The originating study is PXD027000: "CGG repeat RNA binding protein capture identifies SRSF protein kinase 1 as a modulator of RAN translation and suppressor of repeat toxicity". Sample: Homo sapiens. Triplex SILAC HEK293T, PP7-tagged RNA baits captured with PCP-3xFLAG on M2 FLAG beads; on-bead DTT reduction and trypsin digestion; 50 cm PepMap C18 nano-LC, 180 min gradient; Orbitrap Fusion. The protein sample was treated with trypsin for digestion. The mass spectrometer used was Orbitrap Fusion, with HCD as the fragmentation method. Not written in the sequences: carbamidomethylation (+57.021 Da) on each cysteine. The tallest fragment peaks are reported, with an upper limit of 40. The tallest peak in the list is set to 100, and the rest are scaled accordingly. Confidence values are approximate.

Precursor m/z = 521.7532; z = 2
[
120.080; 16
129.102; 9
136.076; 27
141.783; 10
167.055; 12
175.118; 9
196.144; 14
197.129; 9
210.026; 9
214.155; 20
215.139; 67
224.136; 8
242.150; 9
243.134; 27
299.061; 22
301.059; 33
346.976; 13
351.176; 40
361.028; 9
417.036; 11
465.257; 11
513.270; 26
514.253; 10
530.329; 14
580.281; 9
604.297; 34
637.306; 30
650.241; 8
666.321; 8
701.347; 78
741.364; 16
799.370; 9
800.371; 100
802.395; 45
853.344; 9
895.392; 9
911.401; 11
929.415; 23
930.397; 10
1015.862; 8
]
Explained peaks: 465.257 y4, 580.281 y5, 637.306 y6, 800.371 y7, 929.415 y8, 243.134 b2, 911.401 y8-18, 215.139 a2, 136.076 Imm-Y
Candidate: LEYGDNAEK[Label:2H(4)]
Confidence: 0.99
Runners-up: none
Monoisotopic mass: 1041.4917 Da
Error: +0.2 ppm
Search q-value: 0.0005
Taxon: Homo sapiens